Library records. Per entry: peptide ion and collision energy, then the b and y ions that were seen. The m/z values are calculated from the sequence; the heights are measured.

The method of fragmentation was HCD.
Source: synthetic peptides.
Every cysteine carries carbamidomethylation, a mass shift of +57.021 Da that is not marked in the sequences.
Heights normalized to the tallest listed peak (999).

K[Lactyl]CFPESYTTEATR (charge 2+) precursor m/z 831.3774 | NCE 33
175.119 [197] y1,
276.167 [10] y2,
347.204 [45] y3,
476.246 [24] y4,
577.294 [37] y5,
577.770 [76] y10++,
651.304 [24] y11++,
678.342 [71] y6,
841.405 [69] y7,
928.437 [173] y8,
1057.480 [95] y9,
1154.532 [999] y10,
1301.601 [330] y11

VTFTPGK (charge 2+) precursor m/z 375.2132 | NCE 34
147.113 [166] y1,
201.123 [144] b2,
204.134 [222] y2,
301.187 [999] y3,
402.235 [147] y4,
549.303 [39] y5,
650.351 [68] y6

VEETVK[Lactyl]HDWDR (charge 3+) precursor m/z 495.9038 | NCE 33
175.119 [545] y1,
229.118 [371] b2,
290.146 [83] y2,
358.161 [17] b3,
364.659 [213] y5++,
459.209 [36] b4,
464.717 [472] y6++,
476.225 [463] y3,
514.251 [236] y7++,
564.775 [307] y8++,
591.252 [489] y4,
629.297 [255] y9++,
693.818 [230] y10++,
728.311 [999] y5,
928.427 [741] y6,
1027.496 [223] y7,
1128.543 [135] y8